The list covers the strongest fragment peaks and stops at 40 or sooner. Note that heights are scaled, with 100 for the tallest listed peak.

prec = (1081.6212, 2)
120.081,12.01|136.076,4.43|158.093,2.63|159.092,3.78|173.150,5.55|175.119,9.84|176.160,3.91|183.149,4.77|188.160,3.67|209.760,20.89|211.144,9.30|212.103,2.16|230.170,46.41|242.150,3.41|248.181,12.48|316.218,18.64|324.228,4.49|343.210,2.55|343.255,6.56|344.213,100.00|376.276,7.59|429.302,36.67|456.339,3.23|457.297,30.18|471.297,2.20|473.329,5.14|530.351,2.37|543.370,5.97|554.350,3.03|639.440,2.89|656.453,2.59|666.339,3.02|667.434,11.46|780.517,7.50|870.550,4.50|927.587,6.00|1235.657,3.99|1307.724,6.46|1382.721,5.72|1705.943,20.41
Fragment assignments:
ion	m/z
Imm-F	120.081
y1-NH3	158.093
y1	175.119
int IP-CO	183.149
int IP	211.144
intact tag	230.170
int LQ	242.150
a1	316.218
int IPL	324.228
b1	344.213
a2	429.302
b2	457.297
int PLLF	471.297
b3	554.350
a4	639.440
y6	666.339
b4	667.434
b5	780.517
b6	927.587
y11	1235.657
y12	1382.721
y15	1705.943
Proposed peptides: {"[TMT6plex]-NIPLLFLQNITGFMVGR": "50%", "[TMT6plex]-NIPLIFLQNITGFMVGR": "50%"}
The sequence fits with Ile and with Leu.

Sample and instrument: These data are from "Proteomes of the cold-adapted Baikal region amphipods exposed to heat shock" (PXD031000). Conditions of this sample: organism: Eulimnogammarus cyaneus; material: whole body; mixed conditions: heat shock (24.6 °C, 24 h), control 6 °C before and after exposition, pooled reference. Proteins were digested with trypsin. Instrument for these spectra: Q Exactive. Fragments with a clear isotope pattern were recalculated as singly charged ions.